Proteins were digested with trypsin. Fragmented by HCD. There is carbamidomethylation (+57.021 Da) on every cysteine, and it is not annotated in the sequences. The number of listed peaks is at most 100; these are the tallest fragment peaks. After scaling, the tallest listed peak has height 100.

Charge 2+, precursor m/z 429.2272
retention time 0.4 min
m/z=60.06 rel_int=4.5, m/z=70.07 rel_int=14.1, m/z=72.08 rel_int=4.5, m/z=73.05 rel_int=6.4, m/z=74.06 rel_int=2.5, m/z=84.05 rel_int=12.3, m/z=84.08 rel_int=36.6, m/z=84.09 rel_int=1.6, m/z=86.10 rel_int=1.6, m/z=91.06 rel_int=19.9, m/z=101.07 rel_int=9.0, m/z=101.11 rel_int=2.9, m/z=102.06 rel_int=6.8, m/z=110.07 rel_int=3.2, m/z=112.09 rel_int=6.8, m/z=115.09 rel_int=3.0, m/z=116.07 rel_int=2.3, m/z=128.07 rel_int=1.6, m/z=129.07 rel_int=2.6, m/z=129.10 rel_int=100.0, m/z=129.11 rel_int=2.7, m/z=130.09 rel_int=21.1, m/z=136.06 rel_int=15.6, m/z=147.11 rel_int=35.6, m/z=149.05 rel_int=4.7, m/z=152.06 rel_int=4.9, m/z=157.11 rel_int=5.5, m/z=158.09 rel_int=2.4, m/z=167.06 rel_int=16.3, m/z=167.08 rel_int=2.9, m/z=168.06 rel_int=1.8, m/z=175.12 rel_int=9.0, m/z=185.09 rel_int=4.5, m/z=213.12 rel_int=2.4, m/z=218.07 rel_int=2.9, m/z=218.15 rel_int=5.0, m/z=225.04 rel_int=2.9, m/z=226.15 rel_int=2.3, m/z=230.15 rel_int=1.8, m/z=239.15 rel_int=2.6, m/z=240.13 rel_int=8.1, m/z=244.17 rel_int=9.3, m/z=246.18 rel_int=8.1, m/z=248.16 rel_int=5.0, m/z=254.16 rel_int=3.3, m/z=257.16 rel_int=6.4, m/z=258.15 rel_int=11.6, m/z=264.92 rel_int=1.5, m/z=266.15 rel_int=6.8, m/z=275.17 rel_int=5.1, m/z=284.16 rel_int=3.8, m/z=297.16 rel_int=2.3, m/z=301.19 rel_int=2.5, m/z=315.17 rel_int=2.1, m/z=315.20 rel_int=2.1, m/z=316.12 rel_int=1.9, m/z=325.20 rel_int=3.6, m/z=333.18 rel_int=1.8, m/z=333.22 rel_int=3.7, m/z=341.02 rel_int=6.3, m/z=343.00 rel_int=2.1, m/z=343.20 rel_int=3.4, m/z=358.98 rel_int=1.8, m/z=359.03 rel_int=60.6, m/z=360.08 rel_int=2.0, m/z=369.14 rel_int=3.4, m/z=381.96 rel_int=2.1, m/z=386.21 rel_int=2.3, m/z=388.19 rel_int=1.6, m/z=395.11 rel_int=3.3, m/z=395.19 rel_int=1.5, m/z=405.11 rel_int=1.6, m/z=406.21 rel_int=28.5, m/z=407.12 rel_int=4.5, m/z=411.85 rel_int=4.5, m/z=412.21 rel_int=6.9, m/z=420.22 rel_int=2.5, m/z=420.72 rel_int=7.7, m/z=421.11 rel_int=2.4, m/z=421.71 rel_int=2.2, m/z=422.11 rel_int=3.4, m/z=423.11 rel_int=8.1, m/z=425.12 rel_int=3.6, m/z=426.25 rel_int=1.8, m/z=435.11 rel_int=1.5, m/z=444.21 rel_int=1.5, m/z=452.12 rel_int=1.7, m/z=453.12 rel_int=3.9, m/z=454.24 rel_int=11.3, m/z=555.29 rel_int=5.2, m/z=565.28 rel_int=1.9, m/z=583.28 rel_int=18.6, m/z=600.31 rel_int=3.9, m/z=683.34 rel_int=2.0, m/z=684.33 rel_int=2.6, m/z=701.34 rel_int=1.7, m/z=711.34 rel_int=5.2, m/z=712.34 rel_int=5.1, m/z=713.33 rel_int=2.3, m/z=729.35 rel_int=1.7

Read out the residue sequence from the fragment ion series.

The precursor at m/z 429.2272, charge 2+, has a neutral mass of 856.440 Da.

From a start of water plus a proton (19.018), the y ions read from the C-terminal end:
y1 147.11: +128.09 = K
y2 275.17: +128.06 = Q
y ion 701.34: +426.17 = a stretch that the mass alone does not identify
What is left from the last y ion to MH+: 156.11 = R

b series read N-terminus first; origin at a proton (1.007):
b2 254.16: +253.15 = a gap (could be P + R, in either order)
b3 325.20: +71.04 = A
b4 454.24: +129.04 = E
b5 583.28: +129.04 = E
b6 711.34: +128.06 = Q
Between the last b ion and the whole peptide (MH+ - H2O): 128.10 = K

Joining the ladders at b 254.16 and y 701.34: 97.05 = P

The matching peptide is RPAEEQK; 856.440 Da is its calculated mass.

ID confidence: 99%
Assigned peaks: P immonium 70.07, E-H2O immonium 84.05, K-NH3 immonium 84.08, Q immonium 101.07, K immonium 101.11, E immonium 102.06, R-NH3 immonium 112.09, y1-H2O 129.10, a1 129.11, y1-NH3 130.09, y1 147.11, b2 254.16, y2-H2O 257.16, y2-NH3 258.15, y2 275.17, b3 325.20, y3-H2O 386.21, precursor-H2O^2+ 420.22, precursor-NH3^2+ 420.72, a4 426.25, b4 454.24, a5 555.29, b5-H2O 565.28, b5 583.28, y6-H2O 683.34, y6 701.34, b6 711.34